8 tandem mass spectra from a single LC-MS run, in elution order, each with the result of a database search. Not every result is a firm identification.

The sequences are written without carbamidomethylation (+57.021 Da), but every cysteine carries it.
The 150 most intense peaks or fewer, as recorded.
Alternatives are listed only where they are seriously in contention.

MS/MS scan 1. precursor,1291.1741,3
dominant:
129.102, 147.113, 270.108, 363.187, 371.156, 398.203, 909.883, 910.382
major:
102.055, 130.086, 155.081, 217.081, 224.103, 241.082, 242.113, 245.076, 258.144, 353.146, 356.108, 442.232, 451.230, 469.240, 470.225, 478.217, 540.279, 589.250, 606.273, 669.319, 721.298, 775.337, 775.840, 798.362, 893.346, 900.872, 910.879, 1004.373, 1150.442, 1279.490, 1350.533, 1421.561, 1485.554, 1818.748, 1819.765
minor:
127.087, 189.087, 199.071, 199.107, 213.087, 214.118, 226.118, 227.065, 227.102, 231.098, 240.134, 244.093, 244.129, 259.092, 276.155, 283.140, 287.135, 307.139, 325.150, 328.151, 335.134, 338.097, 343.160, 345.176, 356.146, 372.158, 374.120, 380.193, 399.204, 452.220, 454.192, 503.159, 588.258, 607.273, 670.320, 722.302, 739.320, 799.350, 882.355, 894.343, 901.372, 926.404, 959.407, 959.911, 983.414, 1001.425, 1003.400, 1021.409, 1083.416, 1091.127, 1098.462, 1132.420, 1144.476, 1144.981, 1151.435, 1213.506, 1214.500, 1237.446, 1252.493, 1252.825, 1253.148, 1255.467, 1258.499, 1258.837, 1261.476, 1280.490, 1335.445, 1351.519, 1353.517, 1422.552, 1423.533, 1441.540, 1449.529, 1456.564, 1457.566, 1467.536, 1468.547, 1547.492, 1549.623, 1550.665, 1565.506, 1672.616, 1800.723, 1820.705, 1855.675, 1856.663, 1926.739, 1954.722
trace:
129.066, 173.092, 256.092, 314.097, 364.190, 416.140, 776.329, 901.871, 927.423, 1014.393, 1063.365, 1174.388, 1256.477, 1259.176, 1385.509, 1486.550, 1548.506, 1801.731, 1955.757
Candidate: EEDEPEERS(ph)GDETPGSEVPGDKAAEEQGDDQDSEK via the M+1 peak
Confidence: likely, 80%
Competing matches: EEDEPEERSGDET(ph)PGSEVPGDKAAEEQGDDQDSEK via the M+1 peak, long shot, 15%
From protein: Heterogeneous nuclear ribonucleoprotein U-like protein 2 (HNRNPUL2, Q1KMD3)
Identified fragments (top candidate): 147.113 (y(1)), 276.155 (y(2)), 363.187 (y(3)), 478.217 (y(4)), 606.273 (y(5)), 721.298 (y(6)), 893.346 (y(8)), 1021.409 (y(9)), 1150.442 (y(10)), 1279.490 (y(11)), 1350.533 (y(12)), 1421.561 (y(13)), 775.337 (y(14) 2+), 1818.748 (y(17)), 909.883 (y(17) 2+), 959.407 (y(18) 2+), 1144.476 (y(22) 2+), 259.092 (b(2)), 374.120 (b(3)), 503.159 (b(4)), 1014.393 (b(8)), 129.102 (y(1)-H2O), 130.086 (y(1)-NH3), 258.144 (y(2)-H2O), 345.176 (y(3)-H2O), 173.092 (y(3)-H2O 2+), 588.258 (y(5)-H2O), 589.250 (y(5)-NH3), 1003.400 (y(9)-H2O), 1004.373 (y(9)-NH3), 1261.476 (y(11)-H2O), 900.872 (y(17)-H2O 2+), 241.082 (b(2)-H2O), 356.108 (b(3)-H2O), 1083.416 (b(9)-H3PO4), 1255.467 (b(11)-H3PO4), 1335.445 (b(11)-H2O), 1485.554 (b(13)-H3PO4), 1565.506 (b(13)-H2O), 1252.493 (b(23)-NH3 2+), 102.055 (a(1)), 231.098 (a(2)), 127.087 (int(PG-CO)), 155.081 (int(PG)), 189.087 (int(SE-CO)), 199.071 (int(SE-H2O)), 199.107 (int(TP)), 217.081 (int(SE)), 224.103 (int(PGS-H2O)), 227.065 (int(ED-H2O)), 227.102 (int(EP)), 242.113 (int(PGS)), 244.093 (int(DQ)), 244.129 (int(DK)), 245.076 (int(ED)), 270.108 (int(PGD)), 328.151 (int(ETP)), 343.160 (int(TPGS)), 356.146 (int(EPE)), 371.156 (int(PGSE)), 398.203 (int(PGDK)), 416.140 (int(QGDD)), 469.240 (int(PGDKA)), 470.225 (int(PGSEV)), 540.279 (int(PGDKAA)), 364.190 (y(3) iso1), 372.158 (int(PGSE) iso1), 399.204 (int(PGDK) iso1), 607.273 (y(5) iso1), 722.302 (y(6) iso1), 775.840 (y(14) 2+ iso1), 894.343 (y(8) iso1), 901.372 (y(17)-H2O 2+ iso1), 901.871 (y(17)-H2O 2+ iso2), 910.382 (y(17) 2+ iso1), 910.879 (y(17) 2+ iso2), 959.911 (y(18) 2+ iso1), 1144.981 (y(22) 2+ iso1), 1151.435 (y(10) iso1), 1256.477 (b(11)-H3PO4 iso1), 1280.490 (y(11) iso1), 1486.550 (b(13)-H3PO4 iso1), 1819.765 (y(17) iso1)

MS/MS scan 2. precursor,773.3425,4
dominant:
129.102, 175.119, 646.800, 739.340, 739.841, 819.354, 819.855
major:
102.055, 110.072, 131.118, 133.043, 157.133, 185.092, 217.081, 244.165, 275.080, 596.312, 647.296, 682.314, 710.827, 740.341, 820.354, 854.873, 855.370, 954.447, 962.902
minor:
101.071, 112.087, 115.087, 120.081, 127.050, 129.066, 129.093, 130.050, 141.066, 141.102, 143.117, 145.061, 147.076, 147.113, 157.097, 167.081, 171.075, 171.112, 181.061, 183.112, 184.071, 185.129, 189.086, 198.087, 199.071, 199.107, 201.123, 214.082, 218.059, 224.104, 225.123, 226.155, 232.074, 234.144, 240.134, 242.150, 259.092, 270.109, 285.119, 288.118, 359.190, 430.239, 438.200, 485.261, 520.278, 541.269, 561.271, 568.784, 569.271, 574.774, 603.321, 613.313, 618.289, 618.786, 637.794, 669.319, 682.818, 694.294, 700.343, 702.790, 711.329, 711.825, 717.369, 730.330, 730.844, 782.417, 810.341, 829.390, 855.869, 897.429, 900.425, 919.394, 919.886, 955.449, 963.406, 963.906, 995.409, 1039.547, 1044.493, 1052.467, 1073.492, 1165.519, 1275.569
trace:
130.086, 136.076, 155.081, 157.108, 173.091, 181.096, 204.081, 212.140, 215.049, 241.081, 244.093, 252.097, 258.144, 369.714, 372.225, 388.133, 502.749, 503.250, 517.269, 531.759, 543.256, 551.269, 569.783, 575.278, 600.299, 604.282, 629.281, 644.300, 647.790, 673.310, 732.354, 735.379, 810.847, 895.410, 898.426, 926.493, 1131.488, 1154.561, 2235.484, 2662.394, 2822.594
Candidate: LQDS(ph)RSLDGLSEACGGAGSSGSAESGAGGGRR via the M+1 peak
Confidence: toss-up, 50%
Competing matches: LQDSRS(ph)LDGLSEACGGAGSSGSAESGAGGGRR via the M+1 peak, toss-up, 50%
From protein: BLOC-1-related complex subunit 6 (BORCS6, Q96GS4)
Identified fragments (top candidate): 175.119 (y(1)), 130.086 (y(3) 3+), 717.369 (y(8)), 359.190 (y(8) 2+), 502.749 (y(11) 2+), 574.774 (y(13) 2+), 618.289 (y(14) 2+), 646.800 (y(15) 2+), 682.314 (y(16) 2+), 710.827 (y(17) 2+), 739.340 (y(18) 2+), 819.354 (y(19) 2+), 854.873 (y(20) 2+), 919.394 (y(21) 2+), 962.902 (y(22) 2+), 242.150 (b(2)), 995.409 (b(8)), 1165.519 (b(10)), 157.108 (y(1)-H2O), 485.261 (y(5)-NH3), 613.313 (y(7)-NH3), 700.343 (y(8)-NH3), 829.390 (y(9)-NH3), 900.425 (y(10)-NH3), 1275.569 (y(15)-NH3), 637.794 (y(15)-H2O 2+), 673.310 (y(16)-H2O 2+), 730.330 (y(18)-H2O 2+), 810.341 (y(19)-H2O 2+), 225.123 (b(2)-NH3), 782.417 (b(7)-H3PO4), 127.050 (int(GS-H2O)), 129.066 (int(GA)), 143.117 (int(GL-CO)), 145.061 (int(GS)), 171.112 (int(GL)), 183.112 (int(SL-H2O)), 189.086 (int(SE-CO)), 199.071 (int(SE-H2O)), 201.123 (int(SL)), 204.081 (int(AC-CO)), 217.081 (int(SE)), 218.059 (int(CG)), 232.074 (int(AC)), 240.134 (int(GLS-H2O)), 244.093 (int(QD)), 258.144 (int(GLS)), 270.109 (int(SEA-H2O)), 275.080 (int(CGG)), 288.118 (int(SEA)), 101.071 (imm(Q)), 102.055 (imm(E)), 112.087 (imm(R-NH3)), 133.043 (imm(C(cam))), 503.250 (y(11) 2+ iso1), 575.278 (y(13) 2+ iso1), 618.786 (y(14) 2+ iso1), 647.296 (y(15) 2+ iso1), 682.818 (y(16) 2+ iso1), 711.329 (y(17) 2+ iso1), 711.825 (y(17) 2+ iso2), 739.841 (y(18) 2+ iso1), 740.341 (y(18) 2+ iso2), 810.847 (y(19)-H2O 2+ iso1), 819.855 (y(19) 2+ iso1), 820.354 (y(19) 2+ iso2), 855.370 (y(20) 2+ iso1), 855.869 (y(20) 2+ iso2), 963.406 (y(22) 2+ iso1), 963.906 (y(22) 2+ iso2)

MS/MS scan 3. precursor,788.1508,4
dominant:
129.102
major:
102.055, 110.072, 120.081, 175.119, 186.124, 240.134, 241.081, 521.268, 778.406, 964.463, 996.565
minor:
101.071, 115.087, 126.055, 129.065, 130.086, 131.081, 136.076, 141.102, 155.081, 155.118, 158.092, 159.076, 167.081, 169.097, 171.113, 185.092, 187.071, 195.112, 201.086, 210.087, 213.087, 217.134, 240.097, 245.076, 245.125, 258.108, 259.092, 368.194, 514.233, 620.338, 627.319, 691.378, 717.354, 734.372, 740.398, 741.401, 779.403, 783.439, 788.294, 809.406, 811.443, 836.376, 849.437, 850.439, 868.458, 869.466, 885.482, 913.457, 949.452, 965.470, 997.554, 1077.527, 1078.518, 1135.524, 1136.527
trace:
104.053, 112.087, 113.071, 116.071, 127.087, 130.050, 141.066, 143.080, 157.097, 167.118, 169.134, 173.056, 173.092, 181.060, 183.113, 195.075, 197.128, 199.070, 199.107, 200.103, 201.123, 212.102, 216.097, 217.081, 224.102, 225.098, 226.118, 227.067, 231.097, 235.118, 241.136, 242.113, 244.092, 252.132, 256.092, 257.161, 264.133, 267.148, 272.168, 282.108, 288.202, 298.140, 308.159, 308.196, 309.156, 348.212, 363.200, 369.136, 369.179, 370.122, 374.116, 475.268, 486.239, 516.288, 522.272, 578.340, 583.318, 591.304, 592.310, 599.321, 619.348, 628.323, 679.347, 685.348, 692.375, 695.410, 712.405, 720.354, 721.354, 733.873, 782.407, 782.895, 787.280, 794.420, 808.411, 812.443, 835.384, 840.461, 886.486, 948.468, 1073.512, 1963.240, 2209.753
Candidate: NNREILAGKPAAQKS(ph)PSDLLDASAVSATSR via the M+2 peak
Confidence: likely, 75%
Competing matches: NNREILAGKPAAQKSPS(ph)DLLDASAVSATSR via the M+2 peak, long shot, 15%
From protein: Syntaxin-10 (STX10, O60499)
Identified fragments (top candidate): 175.119 (y(1)), 363.200 (y(3)), 521.268 (y(5)), 620.338 (y(6)), 691.378 (y(7)), 778.406 (y(8)), 849.437 (y(9)), 964.463 (y(10)), 514.233 (b(4)), 627.319 (b(5)), 740.398 (b(6)), 811.443 (b(7)), 868.458 (b(8)), 996.565 (b(9)), 158.092 (y(1)-NH3), 245.125 (y(2)-NH3), 252.132 (y(5)-H2O 2+), 794.420 (b(7)-NH3), 913.457 (b(17)-NH3 2+), 486.239 (a(4)), 240.134 (int(PAA)), 257.161 (int(AGK)), 368.194 (int(PAAQ)), 101.071 (imm(Q)), 102.055 (imm(E)), 112.087 (imm(R-NH3)), 241.136 (int(PAA) iso1), 522.272 (y(5) iso1), 628.323 (b(5) iso1), 692.375 (y(7) iso1), 741.401 (b(6) iso1), 779.403 (y(8) iso1), 812.443 (b(7) iso1), 850.439 (y(9) iso1), 869.466 (b(8) iso1), 965.470 (y(10) iso1)

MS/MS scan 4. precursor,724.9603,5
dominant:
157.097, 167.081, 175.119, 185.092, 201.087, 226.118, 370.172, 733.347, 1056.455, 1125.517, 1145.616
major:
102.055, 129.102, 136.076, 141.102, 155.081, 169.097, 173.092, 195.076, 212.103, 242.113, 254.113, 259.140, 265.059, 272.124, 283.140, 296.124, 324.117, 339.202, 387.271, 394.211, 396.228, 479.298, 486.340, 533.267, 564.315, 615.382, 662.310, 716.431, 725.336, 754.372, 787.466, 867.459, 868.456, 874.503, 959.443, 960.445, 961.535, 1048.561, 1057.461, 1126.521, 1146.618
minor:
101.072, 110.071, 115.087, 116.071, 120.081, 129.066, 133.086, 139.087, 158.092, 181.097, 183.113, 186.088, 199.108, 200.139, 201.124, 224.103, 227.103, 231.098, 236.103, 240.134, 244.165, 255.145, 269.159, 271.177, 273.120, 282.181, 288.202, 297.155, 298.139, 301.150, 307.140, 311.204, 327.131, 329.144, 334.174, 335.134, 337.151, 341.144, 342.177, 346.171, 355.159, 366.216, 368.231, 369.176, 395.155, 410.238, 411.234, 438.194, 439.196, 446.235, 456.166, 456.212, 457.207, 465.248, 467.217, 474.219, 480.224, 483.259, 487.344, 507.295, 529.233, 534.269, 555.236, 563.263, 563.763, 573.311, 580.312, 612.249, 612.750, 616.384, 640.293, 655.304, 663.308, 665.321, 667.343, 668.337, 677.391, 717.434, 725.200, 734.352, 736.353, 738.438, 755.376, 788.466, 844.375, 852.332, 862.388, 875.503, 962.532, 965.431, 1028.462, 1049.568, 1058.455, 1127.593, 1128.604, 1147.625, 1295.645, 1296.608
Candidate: AKS(ph)QEEVLPSSTTPSPGGALSPSGQPSSSATEVVLR via the M+2 peak
Confidence: very likely, 90%
Theoretical neutral mass: 3617.7462 Da | Matched intensity: 34% | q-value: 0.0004 | From protein: Bridging integrator 2 (BIN2, Q9UBW5)
Identified fragments: 175.119 (y(1)), 288.202 (y(2)), 387.271 (y(3)), 486.340 (y(4)), 615.382 (y(5)), 716.431 (y(6)), 787.466 (y(7)), 874.503 (y(8)), 961.535 (y(9)), 1048.561 (y(10)), 1145.616 (y(11)), 573.311 (y(11) 2+), 200.139 (b(2)), 965.431 (b(8)), 158.092 (y(1)-NH3), 271.177 (y(2)-NH3), 183.113 (b(2)-NH3), 269.159 (b(3)-H3PO4), 655.304 (b(6)-H3PO4), 754.372 (b(7)-H3PO4), 867.459 (b(8)-H3PO4), 474.219 (b(8)-H2O 2+), 186.088 (int(GGA)), 212.103 (int(PGG)), 224.103 (int(SPG-H2O)), 242.113 (int(SPG)), 254.113 (int(PSS-H2O)), 272.124 (int(PSS)), 273.120 (int(SGQ)), 283.140 (int(GQP)), 329.144 (int(SPSG)), 370.172 (int(PSGQ)), 483.259 (int(PGGALS)), 101.072 (imm(Q)), 102.055 (imm(E)), 487.344 (y(4) iso1), 616.384 (y(5) iso1), 717.434 (y(6) iso1), 755.376 (b(7)-H3PO4 iso1), 788.466 (y(7) iso1), 868.456 (b(8)-H3PO4 iso1), 875.503 (y(8) iso1), 962.532 (y(9) iso1), 1049.568 (y(10) iso1), 1146.618 (y(11) iso1), 1147.625 (y(11) iso2)

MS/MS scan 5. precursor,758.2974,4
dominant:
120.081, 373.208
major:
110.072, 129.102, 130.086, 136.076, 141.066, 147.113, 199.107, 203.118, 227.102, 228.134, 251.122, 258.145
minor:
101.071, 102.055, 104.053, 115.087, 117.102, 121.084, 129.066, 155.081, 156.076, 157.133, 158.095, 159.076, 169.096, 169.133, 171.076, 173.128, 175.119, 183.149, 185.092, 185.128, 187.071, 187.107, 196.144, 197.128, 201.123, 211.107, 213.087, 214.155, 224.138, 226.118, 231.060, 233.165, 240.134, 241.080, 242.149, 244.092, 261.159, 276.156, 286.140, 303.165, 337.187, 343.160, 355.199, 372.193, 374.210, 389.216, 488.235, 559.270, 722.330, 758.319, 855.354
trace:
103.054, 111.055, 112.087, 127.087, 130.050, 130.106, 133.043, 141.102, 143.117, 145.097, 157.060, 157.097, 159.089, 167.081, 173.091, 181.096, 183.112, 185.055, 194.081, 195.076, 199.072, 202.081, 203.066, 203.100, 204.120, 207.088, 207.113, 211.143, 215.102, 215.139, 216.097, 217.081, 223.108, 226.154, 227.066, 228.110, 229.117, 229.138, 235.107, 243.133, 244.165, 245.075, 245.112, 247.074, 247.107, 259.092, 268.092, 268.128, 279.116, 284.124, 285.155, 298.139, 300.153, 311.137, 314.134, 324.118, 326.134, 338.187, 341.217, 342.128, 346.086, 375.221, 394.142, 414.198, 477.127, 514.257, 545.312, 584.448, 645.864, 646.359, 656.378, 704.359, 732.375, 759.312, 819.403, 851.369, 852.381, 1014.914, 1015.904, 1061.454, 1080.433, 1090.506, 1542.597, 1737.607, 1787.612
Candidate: ADVQLFMDDDS(ph)YSHHS(ph)GLEYADPEK via the M+1 peak
Confidence: long shot, 35%
Competing matches: ADVQLFMDDDSYS(ph)HHS(ph)GLEYADPEK via the M+1 peak, long shot, 25%; ADVQLFMDDDSY(ph)SHHS(ph)GLEYADPEK via the M+1 peak, long shot, 10%; ADVQLFMDDDS(ph)YS(ph)HHSGLEYADPEK via the M+1 peak, long shot, 10%
Identified fragments (top candidate): 147.113 (y(1)), 276.156 (y(2)), 373.208 (y(3)), 187.107 (y(3) 2+), 488.235 (y(4)), 559.270 (y(5)), 722.330 (y(6)), 851.369 (y(7)), 187.071 (b(2)), 286.140 (b(3)), 414.198 (b(4)), 129.102 (y(1)-H2O), 130.086 (y(1)-NH3), 355.199 (y(3)-H2O), 1090.506 (y(10)-H3PO4), 268.128 (b(3)-H2O), 159.076 (a(2)), 258.145 (a(3)), 185.092 (int(DP-CO)), 199.107 (int(PE-CO)), 203.066 (int(DD-CO)), 207.113 (int(YA-CO)), 213.087 (int(DP)), 214.155 (int(QL-CO)), 215.102 (int(DV)), 215.139 (int(LE-CO)), 227.102 (int(PE)), 228.134 (int(VQ)), 231.060 (int(DD)), 233.165 (int(LF-CO)), 235.107 (int(YA)), 242.149 (int(QL)), 243.133 (int(LE)), 247.074 (int(MD)), 251.122 (int(FM-CO)), 261.159 (int(LF)), 279.116 (int(FM)), 284.124 (int(ADP)), 300.153 (int(GLE)), 324.118 (int(DPE-H2O)), 341.217 (int(VQL)), 342.128 (int(DPE)), 343.160 (int(DVQ)), 346.086 (int(DDD)), 389.216 (int(QLF)), 394.142 (int(FMD)), 477.127 (int(MDDD)), 101.071 (imm(Q)), 102.055 (imm(E)), 104.053 (imm(M)), 110.072 (imm(H)), 120.081 (imm(F)), 136.076 (imm(Y)), 121.084 (imm(F) iso1), 130.106 (y(1)-H2O iso1), 229.138 (int(VQ) iso1), 374.210 (y(3) iso1)

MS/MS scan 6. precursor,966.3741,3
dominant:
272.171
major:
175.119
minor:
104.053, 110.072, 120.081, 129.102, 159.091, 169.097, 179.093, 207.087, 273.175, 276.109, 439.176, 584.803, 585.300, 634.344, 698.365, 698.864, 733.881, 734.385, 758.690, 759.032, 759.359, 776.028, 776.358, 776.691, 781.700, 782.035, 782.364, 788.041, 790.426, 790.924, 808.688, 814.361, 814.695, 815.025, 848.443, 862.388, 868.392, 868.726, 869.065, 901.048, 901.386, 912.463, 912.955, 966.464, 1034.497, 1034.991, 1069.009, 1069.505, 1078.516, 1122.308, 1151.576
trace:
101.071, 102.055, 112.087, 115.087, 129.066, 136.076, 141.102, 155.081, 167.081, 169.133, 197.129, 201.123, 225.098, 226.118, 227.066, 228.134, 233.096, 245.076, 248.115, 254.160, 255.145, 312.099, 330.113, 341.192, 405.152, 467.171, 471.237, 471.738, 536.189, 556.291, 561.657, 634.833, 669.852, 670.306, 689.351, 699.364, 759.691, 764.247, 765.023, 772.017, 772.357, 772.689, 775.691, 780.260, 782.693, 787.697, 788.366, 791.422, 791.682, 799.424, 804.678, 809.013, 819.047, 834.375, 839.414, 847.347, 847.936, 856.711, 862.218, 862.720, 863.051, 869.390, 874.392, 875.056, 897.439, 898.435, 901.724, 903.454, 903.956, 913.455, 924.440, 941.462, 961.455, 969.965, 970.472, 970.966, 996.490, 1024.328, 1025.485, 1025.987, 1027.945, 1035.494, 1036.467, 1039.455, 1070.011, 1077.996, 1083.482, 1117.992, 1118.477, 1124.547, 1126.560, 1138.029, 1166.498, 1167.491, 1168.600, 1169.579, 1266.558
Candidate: MES(ph)HS(ph)EDEDLAGAVGGLGWNSRS(ph)PR
Confidence: very likely, 90%
Theoretical neutral mass: 2896.0926 Da | Matched intensity: 46% | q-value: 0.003 | From protein: Protein HEXIM2 (HEXIM2, Q96MH2)
Identified fragments: 175.119 (y(1)), 272.171 (y(2)), 439.176 (y(3)), 1039.455 (y(8)), 1266.558 (y(11)), 839.414 (y(16) 2+), 961.455 (y(18) 2+), 1083.482 (y(20) 2+), 254.160 (y(2)-H2O), 255.145 (y(2)-NH3), 341.192 (y(3)-H3PO4), 698.365 (y(6)-H3PO4), 941.462 (y(8)-H3PO4), 471.237 (y(8)-H3PO4 2+), 556.291 (y(10)-H3PO4 2+), 1168.600 (y(11)-H3PO4), 584.803 (y(11)-H3PO4 2+), 634.344 (y(12)-H3PO4 2+), 669.852 (y(13)-H3PO4 2+), 733.881 (y(15)-H3PO4 2+), 790.426 (y(16)-H3PO4 2+), 847.936 (y(17)-H3PO4 2+), 912.463 (y(18)-H3PO4 2+), 969.965 (y(19)-H3PO4 2+), 1034.497 (y(20)-H3PO4 2+), 1117.992 (y(21)-H3PO4 2+), 330.113 (b(3)-H3PO4), 467.171 (b(4)-H3PO4), 1122.308 (b(9)-H3PO4), 561.657 (b(9)-H3PO4 2+), 233.096 (a(2)), 101.071 (int(AG-CO)), 129.066 (int(AG)), 227.066 (int(ED-H2O)), 228.134 (int(GAV)), 245.076 (int(ED)), 102.055 (imm(E)), 104.053 (imm(M)), 110.072 (imm(H)), 112.087 (imm(R-NH3)), 159.091 (imm(W)), 273.175 (y(2) iso1), 471.738 (y(8)-H3PO4 2+ iso1), 585.300 (y(11)-H3PO4 2+ iso1), 699.364 (y(6)-H3PO4 iso1), 734.385 (y(15)-H3PO4 2+ iso1), 790.924 (y(16)-H3PO4 2+ iso1), 791.422 (y(16)-H3PO4 2+ iso2), 848.443 (y(17)-H3PO4 2+ iso1), 970.472 (y(19)-H3PO4 2+ iso1), 970.966 (y(19)-H3PO4 2+ iso2), 1034.991 (y(20)-H3PO4 2+ iso1), 1035.494 (y(20)-H3PO4 2+ iso2)

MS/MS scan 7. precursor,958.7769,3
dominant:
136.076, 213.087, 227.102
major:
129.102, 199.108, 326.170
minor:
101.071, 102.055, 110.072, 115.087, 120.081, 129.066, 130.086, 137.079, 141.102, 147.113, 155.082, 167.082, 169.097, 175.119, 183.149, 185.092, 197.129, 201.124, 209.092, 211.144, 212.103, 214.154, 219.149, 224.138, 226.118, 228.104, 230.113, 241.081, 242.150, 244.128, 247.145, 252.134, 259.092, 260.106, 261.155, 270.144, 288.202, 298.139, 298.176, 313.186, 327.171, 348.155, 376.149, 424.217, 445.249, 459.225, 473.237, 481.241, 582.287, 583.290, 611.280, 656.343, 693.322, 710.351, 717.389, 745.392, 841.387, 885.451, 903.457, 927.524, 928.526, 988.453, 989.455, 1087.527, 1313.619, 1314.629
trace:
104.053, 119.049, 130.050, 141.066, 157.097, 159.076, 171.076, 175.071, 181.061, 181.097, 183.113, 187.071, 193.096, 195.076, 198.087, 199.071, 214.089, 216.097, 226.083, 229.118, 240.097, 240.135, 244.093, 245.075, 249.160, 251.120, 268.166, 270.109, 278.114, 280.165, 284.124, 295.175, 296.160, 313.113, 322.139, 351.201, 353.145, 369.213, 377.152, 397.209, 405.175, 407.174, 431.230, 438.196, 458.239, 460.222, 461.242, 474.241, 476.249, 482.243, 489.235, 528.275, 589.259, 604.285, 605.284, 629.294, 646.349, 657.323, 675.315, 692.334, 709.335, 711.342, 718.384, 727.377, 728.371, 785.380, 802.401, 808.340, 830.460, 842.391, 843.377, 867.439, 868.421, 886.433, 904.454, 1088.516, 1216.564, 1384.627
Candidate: QLAY(ph)STVGTPDYIAPEVFMQTGYNK via the M+1 peak
Confidence: very likely, 90%
Theoretical neutral mass: 2872.3031 Da | Matched intensity: 42%
Identified fragments: 147.113 (y(1)), 261.155 (y(2)), 424.217 (y(3)), 481.241 (y(4)), 582.287 (y(5)), 710.351 (y(6)), 841.387 (y(7)), 988.453 (y(8)), 1087.527 (y(9)), 1216.564 (y(10)), 1313.619 (y(11)), 242.150 (b(2)), 313.186 (b(3)), 129.102 (y(1)-H2O), 130.086 (y(1)-NH3), 244.128 (y(2)-NH3), 692.334 (y(6)-H2O), 693.322 (y(6)-NH3), 224.138 (b(2)-H2O), 295.175 (b(3)-H2O), 296.160 (b(3)-NH3), 101.071 (a(1)), 214.154 (a(2)), 298.139 (int(APE)), 322.139 (int(TGY)), 326.170 (int(PEV)), 376.149 (int(PDY)), 397.209 (int(APEV)), 407.174 (int(FMQ)), 473.237 (int(PEVF)), 489.235 (int(PDYI)), 657.323 (int(PDYIAP)), 102.055 (imm(E)), 104.053 (imm(M)), 120.081 (imm(F)), 136.076 (imm(Y)), 137.079 (imm(Y) iso1), 327.171 (int(PEV) iso1), 377.152 (int(PDY) iso1), 474.241 (int(PEVF) iso1), 482.243 (y(4) iso1), 583.290 (y(5) iso1), 842.391 (y(7) iso1), 989.455 (y(8) iso1), 1314.629 (y(11) iso1)

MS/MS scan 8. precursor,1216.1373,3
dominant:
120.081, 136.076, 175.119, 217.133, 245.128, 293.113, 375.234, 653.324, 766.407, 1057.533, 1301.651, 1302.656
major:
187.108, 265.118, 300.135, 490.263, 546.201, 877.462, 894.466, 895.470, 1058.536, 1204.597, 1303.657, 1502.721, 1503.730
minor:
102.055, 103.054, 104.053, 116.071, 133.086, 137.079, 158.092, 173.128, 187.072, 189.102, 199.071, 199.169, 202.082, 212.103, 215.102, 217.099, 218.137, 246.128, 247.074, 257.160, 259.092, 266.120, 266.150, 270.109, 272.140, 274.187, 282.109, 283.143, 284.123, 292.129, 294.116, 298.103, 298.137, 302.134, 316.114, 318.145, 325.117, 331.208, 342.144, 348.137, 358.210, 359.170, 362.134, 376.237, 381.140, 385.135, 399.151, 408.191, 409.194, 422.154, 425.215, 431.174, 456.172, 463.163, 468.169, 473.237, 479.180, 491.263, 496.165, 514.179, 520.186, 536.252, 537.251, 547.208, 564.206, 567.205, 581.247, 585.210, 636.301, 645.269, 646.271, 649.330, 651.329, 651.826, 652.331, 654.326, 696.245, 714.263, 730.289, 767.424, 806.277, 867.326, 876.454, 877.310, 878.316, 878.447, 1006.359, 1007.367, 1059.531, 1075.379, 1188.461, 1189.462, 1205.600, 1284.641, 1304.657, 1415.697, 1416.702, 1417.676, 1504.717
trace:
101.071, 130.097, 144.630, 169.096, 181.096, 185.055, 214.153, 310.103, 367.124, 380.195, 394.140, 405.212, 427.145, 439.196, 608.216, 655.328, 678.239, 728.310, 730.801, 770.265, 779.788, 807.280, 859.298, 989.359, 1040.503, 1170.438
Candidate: YEEGES(ph)EAES(ph)ITS(ph)FMDVSNPFYQLYDTVR
Confidence: toss-up, 45%
Competing matches: YEEGES(ph)EAESIT(ph)S(ph)FMDVSNPFYQLYDTVR, long shot, 25%; YEEGES(ph)EAES(ph)IT(ph)SFMDVSNPFYQLYDTVR, long shot, 20%
From protein: Protein polybromo-1 (PBRM1, Q86U86)
Identified fragments (top candidate): 175.119 (y(1)), 274.187 (y(2)), 375.234 (y(3)), 490.263 (y(4)), 653.324 (y(5)), 766.407 (y(6)), 894.466 (y(7)), 1057.533 (y(8)), 1204.597 (y(9)), 1301.651 (y(10)), 651.329 (y(10) 2+), 1415.697 (y(11)), 1502.721 (y(12)), 293.113 (b(2)), 422.154 (b(3)), 479.180 (b(4)), 608.216 (b(5)), 158.092 (y(1)-NH3), 257.160 (y(2)-NH3), 358.210 (y(3)-NH3), 473.237 (y(4)-NH3), 636.301 (y(5)-NH3), 876.454 (y(7)-H2O), 1040.503 (y(8)-NH3), 806.277 (b(7)-H3PO4), 1006.359 (b(9)-H3PO4), 265.118 (a(2)), 169.096 (int(VS-H2O)), 187.072 (int(EG)), 187.108 (int(VS)), 202.082 (int(SN)), 212.103 (int(NP)), 215.102 (int(DV)), 217.133 (int(PF-CO)), 245.128 (int(PF)), 247.074 (int(MD)), 259.092 (int(EE)), 284.123 (int(DVS-H2O)), 292.129 (int(YQ)), 298.103 (int(EEG-H2O)), 302.134 (int(DVS)), 316.114 (int(EEG)), 359.170 (int(NPF)), 394.140 (int(FMD)), 405.212 (int(YQL)), 408.191 (int(PFY)), 439.196 (int(FYQ)), 536.252 (int(PFYQ)), 649.330 (int(PFYQL)), 101.071 (imm(Q)), 102.055 (imm(E)), 104.053 (imm(M)), 120.081 (imm(F)), 136.076 (imm(Y)), 137.079 (imm(Y) iso1), 218.137 (int(PF-CO) iso1), 266.120 (a(2) iso1), 294.116 (b(2) iso1), 376.237 (y(3) iso1), 409.194 (int(PFY) iso1), 491.263 (y(4) iso1), 537.251 (int(PFYQ) iso1), 651.826 (y(10) 2+ iso1), 652.331 (y(10) 2+ iso2), 654.326 (y(5) iso1), 655.328 (y(5) iso2), 807.280 (b(7)-H3PO4 iso1), 895.470 (y(7) iso1), 1007.367 (b(9)-H3PO4 iso1), 1058.536 (y(8) iso1), 1059.531 (y(8) iso2), 1205.600 (y(9) iso1), 1302.656 (y(10) iso1), 1303.657 (y(10) iso2), 1304.657 (y(10) iso3), 1416.702 (y(11) iso1), 1503.730 (y(12) iso1)

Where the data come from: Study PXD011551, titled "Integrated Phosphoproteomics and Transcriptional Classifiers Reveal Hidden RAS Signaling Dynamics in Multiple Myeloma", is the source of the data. Sampled organism(s): Homo sapiens. Conditions of this sample: health: multiple myeloma; strain: MM.1S; extract: phosphopeptide enrichment (Fe3+-IMAC). Protease: trypsin. Which instrument and fragmentation? Q Exactive Plus and HCD.